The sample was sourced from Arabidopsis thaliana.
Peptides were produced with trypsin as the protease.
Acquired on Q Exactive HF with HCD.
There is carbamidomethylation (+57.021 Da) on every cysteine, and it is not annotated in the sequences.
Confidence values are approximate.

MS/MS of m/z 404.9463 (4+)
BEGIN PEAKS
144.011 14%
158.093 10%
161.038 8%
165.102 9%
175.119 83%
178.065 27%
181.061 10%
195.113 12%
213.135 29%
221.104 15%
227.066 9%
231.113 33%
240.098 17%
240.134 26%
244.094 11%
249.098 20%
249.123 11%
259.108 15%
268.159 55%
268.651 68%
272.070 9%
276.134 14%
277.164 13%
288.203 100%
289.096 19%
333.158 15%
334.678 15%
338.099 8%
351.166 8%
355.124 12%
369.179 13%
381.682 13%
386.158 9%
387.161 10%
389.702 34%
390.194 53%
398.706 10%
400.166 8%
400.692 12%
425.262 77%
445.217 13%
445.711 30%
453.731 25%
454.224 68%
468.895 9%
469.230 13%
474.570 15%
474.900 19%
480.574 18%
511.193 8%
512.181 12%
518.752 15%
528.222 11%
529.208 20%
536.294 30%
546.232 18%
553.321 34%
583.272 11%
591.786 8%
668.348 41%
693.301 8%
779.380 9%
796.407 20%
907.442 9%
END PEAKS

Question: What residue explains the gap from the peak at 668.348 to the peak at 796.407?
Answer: That is a gap of 128.059, so it matches glutamine (Q) (residue mass 128.059).

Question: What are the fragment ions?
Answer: 158.093 = y1-17 | 175.119 = y1 | 213.135 = y3^2 | 244.094 = QD internal | 268.651 = y4-17^2 | 272.070 = b2-17 | 276.134 = FQ internal | 277.164 = y4^2 | 288.203 = y2 | 289.096 = b2 | 334.678 = y5^2 | 389.702 = y6-18^2 | 390.194 = y6-17^2 | 398.706 = y6^2 | 400.166 = b3-17 | 400.692 = p-17^4 | 425.262 = y3 | 453.731 = y7-18^2 | 454.224 = y7-17^2 | 528.222 = b4-18 | 529.208 = b4-17 | 536.294 = y4-17 | 546.232 = b4 | 553.321 = y4 | 591.786 = y9-18^2 | 668.348 = y5 | 693.301 = b5 | 779.380 = y6-17 | 796.407 = y6 | 907.442 = y7-17

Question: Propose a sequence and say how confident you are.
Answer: CQKEFQQDQHLR
Assignment confidence: 99%